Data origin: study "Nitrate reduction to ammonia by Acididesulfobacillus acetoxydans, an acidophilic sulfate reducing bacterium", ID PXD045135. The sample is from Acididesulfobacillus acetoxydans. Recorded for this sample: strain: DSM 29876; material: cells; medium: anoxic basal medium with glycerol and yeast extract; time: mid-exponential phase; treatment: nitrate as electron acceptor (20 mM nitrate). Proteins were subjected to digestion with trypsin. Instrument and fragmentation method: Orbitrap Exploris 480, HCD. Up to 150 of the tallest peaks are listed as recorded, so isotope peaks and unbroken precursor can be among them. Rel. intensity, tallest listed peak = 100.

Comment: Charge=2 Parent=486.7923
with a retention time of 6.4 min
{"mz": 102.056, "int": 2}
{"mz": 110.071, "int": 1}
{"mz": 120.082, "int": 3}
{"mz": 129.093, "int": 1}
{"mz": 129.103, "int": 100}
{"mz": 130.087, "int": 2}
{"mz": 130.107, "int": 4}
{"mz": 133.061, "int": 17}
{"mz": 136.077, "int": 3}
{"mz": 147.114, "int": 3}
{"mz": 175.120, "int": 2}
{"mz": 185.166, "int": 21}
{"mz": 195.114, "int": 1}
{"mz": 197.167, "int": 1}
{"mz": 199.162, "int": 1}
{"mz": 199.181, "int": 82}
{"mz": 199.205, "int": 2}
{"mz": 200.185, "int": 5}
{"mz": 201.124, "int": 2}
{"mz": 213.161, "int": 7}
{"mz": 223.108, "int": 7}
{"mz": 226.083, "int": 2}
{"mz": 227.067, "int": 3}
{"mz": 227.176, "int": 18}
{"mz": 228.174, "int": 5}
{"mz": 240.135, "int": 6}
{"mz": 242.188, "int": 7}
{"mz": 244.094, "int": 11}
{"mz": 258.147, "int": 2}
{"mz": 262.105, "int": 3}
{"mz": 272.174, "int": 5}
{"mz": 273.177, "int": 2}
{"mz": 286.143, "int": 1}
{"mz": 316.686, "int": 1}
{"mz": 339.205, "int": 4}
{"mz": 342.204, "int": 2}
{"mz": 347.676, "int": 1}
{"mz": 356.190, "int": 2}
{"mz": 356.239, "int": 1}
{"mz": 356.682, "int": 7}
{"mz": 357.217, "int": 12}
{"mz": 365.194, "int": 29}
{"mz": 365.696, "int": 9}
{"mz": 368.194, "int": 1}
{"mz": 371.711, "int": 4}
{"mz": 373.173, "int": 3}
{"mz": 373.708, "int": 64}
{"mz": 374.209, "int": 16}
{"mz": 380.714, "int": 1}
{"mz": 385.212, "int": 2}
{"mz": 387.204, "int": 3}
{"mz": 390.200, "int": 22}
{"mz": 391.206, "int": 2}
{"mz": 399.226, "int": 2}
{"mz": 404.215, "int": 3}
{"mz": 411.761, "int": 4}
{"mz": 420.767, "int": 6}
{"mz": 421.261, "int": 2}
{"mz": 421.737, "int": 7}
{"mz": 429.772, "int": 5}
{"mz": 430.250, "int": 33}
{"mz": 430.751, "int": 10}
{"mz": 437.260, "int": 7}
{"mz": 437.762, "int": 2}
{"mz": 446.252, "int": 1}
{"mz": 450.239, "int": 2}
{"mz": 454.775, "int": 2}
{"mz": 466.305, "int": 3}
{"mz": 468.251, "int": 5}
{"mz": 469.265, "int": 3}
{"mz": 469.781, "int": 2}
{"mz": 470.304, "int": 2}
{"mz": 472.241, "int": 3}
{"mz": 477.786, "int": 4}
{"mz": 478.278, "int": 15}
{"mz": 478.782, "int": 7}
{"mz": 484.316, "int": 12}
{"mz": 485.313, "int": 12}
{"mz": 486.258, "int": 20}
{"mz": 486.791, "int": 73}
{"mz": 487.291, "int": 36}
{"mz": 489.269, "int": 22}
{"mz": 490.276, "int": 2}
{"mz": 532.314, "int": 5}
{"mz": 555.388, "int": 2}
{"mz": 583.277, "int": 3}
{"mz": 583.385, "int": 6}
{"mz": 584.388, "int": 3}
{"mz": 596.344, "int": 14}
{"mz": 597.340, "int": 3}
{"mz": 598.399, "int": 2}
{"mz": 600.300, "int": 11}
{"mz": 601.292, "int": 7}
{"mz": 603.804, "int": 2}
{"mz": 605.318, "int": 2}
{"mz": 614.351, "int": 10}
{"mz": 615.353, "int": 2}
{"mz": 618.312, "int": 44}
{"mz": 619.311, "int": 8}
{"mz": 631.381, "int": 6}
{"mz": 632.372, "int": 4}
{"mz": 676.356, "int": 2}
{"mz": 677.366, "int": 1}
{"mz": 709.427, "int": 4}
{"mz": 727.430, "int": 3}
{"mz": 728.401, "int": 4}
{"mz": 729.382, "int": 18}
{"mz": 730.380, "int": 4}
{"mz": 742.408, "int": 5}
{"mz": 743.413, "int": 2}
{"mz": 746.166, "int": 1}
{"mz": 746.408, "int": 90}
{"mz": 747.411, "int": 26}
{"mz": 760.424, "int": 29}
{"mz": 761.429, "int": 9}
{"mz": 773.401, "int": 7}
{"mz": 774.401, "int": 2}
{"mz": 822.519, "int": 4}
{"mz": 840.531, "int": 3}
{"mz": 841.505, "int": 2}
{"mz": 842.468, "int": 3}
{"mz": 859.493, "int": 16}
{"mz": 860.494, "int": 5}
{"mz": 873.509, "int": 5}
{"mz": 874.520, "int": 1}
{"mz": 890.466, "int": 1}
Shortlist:
* LLKEVKEN	almost certain
Formula: C43H77N11O14
Theoretical neutral mass: 971.5651 Da
Matched intensity: 69%
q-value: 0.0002
Source protein: 4-hydroxy-tetrahydrodipicolinate synthase (dapA, A0A8S0X6H2)
Location: 288-295
Organism: Acididesulfobacillus acetoxydans
Order not fixed by the main ion series: none
Peak assignments: 133.061 y1, 262.105 y2, 390.200 y3, 489.269 y4, 618.312 y5, 746.408 y6, 373.708 y6(2+), 859.493 y7, 430.250 y7(2+), 227.176 b2, 484.316 b4, 583.385 b5, 840.531 b7, 420.767 b7(2+), 244.094 y2-18, 373.173 y3-17, 472.241 y4-17, 600.300 y5-18, 728.401 y6-18, 729.382 y6-17, 365.194 y6-17(2+), 842.468 y7-17, 421.737 y7-17(2+), 466.305 b4-18, 822.519 b7-18, 411.761 b7-18(2+), 199.181 a2, 555.388 a5, 477.786 p-18(2+), 478.278 p-17(2+), 486.791 p(2+), 228.174 internal VK, 240.135 internal KE-18, 242.188 internal LK, 258.147 internal KE, 339.205 internal KEV-18, 357.217 internal KEV, 485.313 internal KEVK, 486.258 internal EVKE, 102.056 E immonium, 200.185 a2+i, 365.696 y6-17(2+)+i, 374.209 y6(2+)+i, 391.206 y3+i, 430.751 y7(2+)+i, 478.782 p-17(2+)+i, 487.291 p(2+)+i, 490.276 y4+i, 584.388 b5+i, 619.311 y5+i, 730.380 y6-17+i, 747.411 y6+i, 860.494 y7+i